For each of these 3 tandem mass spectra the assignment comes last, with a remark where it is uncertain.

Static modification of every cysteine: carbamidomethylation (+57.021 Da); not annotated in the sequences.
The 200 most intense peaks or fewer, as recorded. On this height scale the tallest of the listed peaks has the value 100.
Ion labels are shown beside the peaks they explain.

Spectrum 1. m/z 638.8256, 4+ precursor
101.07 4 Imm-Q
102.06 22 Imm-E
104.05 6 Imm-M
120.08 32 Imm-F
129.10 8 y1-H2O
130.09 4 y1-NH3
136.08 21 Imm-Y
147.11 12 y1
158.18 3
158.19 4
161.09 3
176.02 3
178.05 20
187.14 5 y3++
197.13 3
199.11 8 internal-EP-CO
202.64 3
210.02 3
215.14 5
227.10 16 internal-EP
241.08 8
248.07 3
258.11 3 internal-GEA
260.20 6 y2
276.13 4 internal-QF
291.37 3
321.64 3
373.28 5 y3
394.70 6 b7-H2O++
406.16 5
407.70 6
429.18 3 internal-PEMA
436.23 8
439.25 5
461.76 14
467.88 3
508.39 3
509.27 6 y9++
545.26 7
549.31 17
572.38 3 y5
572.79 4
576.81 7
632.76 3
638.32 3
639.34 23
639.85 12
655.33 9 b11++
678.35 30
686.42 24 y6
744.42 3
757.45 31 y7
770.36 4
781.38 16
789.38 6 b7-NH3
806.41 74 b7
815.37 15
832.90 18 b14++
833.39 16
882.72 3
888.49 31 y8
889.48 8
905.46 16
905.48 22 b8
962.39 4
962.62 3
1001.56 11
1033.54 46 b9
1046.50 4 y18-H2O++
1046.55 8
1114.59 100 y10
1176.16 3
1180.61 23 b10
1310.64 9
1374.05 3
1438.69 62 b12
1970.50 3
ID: RKTGEAYVQFEEPEMANQALLK 99%
Mods: none; Calculated monoisotopic mass: 2551.2741 Da; Mass error: -0.3 ppm; Intensity explained: 65%; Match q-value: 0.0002

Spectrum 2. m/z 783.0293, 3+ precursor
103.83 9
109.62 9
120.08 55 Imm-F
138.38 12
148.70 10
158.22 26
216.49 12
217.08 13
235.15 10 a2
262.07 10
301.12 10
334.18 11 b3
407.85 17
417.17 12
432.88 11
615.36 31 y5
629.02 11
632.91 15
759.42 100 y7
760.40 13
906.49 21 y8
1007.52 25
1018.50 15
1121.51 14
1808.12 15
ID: VYAAATEDMDCLTFGSPVLMR 90%
Mods: only the fixed ones; Calculated monoisotopic mass: 2346.0694 Da; Mass error: -1.4 ppm; Intensity explained: 47%; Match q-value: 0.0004

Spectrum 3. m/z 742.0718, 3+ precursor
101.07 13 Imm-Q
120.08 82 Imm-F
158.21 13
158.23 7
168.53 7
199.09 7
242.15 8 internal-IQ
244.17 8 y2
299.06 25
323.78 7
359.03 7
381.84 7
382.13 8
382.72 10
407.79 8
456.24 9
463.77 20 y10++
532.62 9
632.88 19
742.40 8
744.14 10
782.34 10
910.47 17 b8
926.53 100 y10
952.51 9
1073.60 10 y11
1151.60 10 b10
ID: SIKDYGVFIQFPSGLSGLAPK 60%

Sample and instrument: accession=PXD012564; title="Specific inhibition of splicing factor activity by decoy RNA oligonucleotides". Origin (species): Homo sapiens. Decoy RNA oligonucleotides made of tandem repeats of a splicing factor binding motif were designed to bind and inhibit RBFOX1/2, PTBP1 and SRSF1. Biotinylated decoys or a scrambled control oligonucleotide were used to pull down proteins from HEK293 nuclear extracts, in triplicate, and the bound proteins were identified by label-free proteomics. The peptides come from proteins digested with trypsin. Which instrument? Q Exactive. Where isotope peaks gave a fragment's charge, it was converted to its singly charged m/z.